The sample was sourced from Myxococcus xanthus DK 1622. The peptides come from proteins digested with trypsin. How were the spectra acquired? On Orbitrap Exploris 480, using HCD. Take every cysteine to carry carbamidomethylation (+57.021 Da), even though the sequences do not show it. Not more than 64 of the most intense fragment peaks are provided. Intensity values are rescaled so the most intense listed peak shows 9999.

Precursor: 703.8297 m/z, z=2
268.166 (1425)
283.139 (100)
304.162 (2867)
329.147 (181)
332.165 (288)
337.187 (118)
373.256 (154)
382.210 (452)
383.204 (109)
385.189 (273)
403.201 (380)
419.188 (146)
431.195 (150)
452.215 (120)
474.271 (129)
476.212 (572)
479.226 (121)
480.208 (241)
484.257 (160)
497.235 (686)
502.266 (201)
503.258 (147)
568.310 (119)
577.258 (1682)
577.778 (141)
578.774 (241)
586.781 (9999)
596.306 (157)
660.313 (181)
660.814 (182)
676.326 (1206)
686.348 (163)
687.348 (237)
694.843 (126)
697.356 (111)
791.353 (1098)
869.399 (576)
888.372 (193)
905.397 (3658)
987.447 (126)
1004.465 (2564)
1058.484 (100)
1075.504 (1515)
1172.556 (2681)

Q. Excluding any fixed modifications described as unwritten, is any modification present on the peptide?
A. No.

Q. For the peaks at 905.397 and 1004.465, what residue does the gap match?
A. The separation is 99.068, consistent with valine (V) at residue mass 99.068.

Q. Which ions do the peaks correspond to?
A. y2 (304.16), y3 (419.19), y4 (476.21), y5 (577.26), y6 (676.33), y7 (791.35), y8 (905.40), y9 (1004.47), y10 (1075.50), y11 (1172.56), y11(2+) (586.78), y12(2+) (660.31), b4 (403.20), b5 (502.27), y8-NH3 (888.37), y9-NH3 (987.45), y10-NH3 (1058.48), y11-H2O(2+) (577.78), b4-H2O (385.19), b5-H2O (484.26), a5 (474.27), PAV internal (268.17), VND internal (329.15), PAVN internal (382.21), PAVND internal (497.24), PAVNDV internal (596.31), y12(2+) isotope (660.81)

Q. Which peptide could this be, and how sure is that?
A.
1. SFPAVNDVTGDER [99%]

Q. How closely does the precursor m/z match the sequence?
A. Compared with the calculated m/z (703.8310), the error amounts to -1.8 ppm.

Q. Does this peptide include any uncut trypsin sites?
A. Missed sites: 0.

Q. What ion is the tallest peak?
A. m/z 586.781 = y11(2+); the last 11 residues (PAVNDVTGDER), charge 2+.